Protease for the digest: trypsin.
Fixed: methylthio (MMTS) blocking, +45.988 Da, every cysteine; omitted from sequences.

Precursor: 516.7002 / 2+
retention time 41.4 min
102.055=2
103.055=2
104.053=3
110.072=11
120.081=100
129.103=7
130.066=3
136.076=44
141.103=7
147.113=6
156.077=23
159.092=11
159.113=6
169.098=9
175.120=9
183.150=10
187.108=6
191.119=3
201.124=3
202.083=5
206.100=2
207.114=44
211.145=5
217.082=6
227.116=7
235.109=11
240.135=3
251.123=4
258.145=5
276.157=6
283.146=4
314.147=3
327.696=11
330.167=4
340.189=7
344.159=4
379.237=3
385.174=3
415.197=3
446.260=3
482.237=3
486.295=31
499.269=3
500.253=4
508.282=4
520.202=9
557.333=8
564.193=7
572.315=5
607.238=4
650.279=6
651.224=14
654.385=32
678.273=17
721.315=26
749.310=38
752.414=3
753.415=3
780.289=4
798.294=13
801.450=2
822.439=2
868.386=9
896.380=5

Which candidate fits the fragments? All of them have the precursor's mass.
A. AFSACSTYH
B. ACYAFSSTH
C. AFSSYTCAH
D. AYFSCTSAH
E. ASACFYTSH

Option D, AYFSCTSAH.

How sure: 0.99
What each peak is: 110.072 is H immonium; 120.081 is F immonium; 136.076 is Y immonium; 156.077 is y(1); 207.114 is a(2); 227.116 is y(2); 235.109 is b(2); 314.147 is y(3); 415.197 is y(4); 564.193 is y(5); 651.224 is y(6); 780.289 is y(7)-H2O; 798.294 is y(7)